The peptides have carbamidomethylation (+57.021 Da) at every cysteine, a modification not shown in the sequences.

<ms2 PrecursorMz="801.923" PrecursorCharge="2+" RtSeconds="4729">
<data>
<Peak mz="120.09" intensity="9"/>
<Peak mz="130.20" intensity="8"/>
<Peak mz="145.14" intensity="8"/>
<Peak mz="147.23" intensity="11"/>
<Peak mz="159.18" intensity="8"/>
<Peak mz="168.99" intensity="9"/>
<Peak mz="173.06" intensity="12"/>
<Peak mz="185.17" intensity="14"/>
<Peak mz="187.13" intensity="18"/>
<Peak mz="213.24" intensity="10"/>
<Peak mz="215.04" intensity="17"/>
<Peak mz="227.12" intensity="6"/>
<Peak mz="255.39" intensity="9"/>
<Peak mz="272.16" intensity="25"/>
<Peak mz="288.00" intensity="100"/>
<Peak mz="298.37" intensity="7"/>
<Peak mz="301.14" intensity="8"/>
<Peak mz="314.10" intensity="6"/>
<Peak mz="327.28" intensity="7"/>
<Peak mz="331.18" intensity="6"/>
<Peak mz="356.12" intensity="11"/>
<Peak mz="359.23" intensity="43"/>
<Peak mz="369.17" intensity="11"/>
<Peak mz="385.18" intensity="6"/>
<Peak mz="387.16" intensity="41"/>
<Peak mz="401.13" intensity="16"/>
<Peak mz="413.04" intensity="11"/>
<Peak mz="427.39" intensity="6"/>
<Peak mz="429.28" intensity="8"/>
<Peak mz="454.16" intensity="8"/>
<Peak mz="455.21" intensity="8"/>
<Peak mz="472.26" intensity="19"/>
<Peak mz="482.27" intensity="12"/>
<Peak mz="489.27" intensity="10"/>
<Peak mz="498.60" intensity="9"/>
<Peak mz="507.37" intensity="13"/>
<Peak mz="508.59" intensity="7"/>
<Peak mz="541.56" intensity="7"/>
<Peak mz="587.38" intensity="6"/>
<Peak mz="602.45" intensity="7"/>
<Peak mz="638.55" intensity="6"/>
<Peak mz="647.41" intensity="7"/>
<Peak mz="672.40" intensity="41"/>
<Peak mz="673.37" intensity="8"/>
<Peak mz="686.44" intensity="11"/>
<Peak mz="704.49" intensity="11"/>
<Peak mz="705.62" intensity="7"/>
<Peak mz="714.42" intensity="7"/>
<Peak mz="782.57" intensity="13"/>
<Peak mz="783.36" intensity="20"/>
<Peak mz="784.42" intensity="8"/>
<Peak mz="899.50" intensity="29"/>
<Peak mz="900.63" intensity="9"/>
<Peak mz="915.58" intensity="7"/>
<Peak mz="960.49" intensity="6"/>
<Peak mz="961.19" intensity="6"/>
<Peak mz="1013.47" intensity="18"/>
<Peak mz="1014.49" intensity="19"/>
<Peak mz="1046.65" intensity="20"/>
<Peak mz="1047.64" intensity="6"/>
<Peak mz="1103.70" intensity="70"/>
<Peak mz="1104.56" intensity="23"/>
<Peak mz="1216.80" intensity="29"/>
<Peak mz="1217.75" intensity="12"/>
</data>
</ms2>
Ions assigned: 147.23 [y(1)] | 331.18 [y(3)] | 672.40 [y(6)] | 401.13 [y(7)^2+] | 899.50 [y(8)] | 1046.65 [y(9)] | 1103.70 [y(10)] | 1216.80 [y(11)] | 173.06 [b(2)] | 288.00 [b(3)] | 387.16 [b(4)] | 704.49 [b(7)] | 130.20 [y(1)-NH3] | 314.10 [y(3)-NH3] | 429.28 [y(4)-NH3] | 783.36 [y(7)-NH3] | 369.17 [b(4)-H2O] | 482.27 [b(5)-H2O] | 686.44 [b(7)-H2O] | 145.14 [a(2)] | 359.23 [a(4)] | 472.26 [a(5)] | 120.09 [imm F] | 673.37 [y(6) 13C] | 705.62 [b(7) 13C] | 784.42 [y(7)-NH3 13C] | 900.63 [y(8) 13C] | 1047.64 [y(9) 13C] | 1104.56 [y(10) 13C] | 1217.75 [y(11) 13C]
ID: TADVLGFVQPEDALK - secure
Elemental formula: C72H115N17O24
Calculated mass: 1601.8301 Da
Protein: Sulfite reductase [NADPH] hemoprotein beta-component (cysI, A9W4X6)
Protein positions: 304-318
Species: Methylorubrum extorquens
Measured neutral mass: 1601.831 Da

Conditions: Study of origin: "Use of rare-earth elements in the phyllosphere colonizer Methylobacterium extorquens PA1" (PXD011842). Sample origin: Methylorubrum extorquens PA1. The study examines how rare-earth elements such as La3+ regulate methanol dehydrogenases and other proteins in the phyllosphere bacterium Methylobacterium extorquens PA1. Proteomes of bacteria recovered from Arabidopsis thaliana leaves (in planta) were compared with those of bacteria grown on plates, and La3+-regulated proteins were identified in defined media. Experimental condition: strain: PA1; material: bacterial cells. The sample was digested using trypsin. Precursors were fragmented using HCD; instrument: Orbitrap Fusion. MS2 resolution: low (0.5 m/z tolerance).